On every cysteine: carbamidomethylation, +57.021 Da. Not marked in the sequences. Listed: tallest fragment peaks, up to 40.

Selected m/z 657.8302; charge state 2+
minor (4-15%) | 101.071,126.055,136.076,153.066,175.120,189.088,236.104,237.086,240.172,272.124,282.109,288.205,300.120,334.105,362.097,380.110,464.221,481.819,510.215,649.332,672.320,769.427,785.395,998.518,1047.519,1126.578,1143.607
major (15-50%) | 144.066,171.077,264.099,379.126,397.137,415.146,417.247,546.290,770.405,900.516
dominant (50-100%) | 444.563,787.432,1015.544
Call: [Acetyl]-EQDLQLEELR
Conf.: confident
Mods: acetylation on the N-terminus; Precursor error: -0.4 ppm; Intensity explained: 65%; Backbone bonds with an ion: 8 of 9; Protein's organism: Homo sapiens; Observed mass: 1313.646 Da; Stretches of unproven order: Q5-L6
Peaks accounted for:
101.071 → Q immonium
144.066 → a(1)+
175.120 → y(1)+
272.124 → a(2)+
282.109 → b(2)-H2O+
288.205 → y(2)+
300.120 → b(2)+
397.137 → b(3)-H2O+
415.146 → b(3)+
417.247 → y(3)+
546.290 → y(4)+
769.427 → y(6)-H2O+
770.405 → y(6)-NH3+
787.432 → y(6)+
900.516 → y(7)+
998.518 → y(8)-NH3+
1015.544 → y(8)+
1126.578 → y(9)-NH3+
1143.607 → y(9)+

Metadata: The sample derives from Homo sapiens. Proteins were subjected to digestion with trypsin. The spectra were recorded with HCD fragmentation.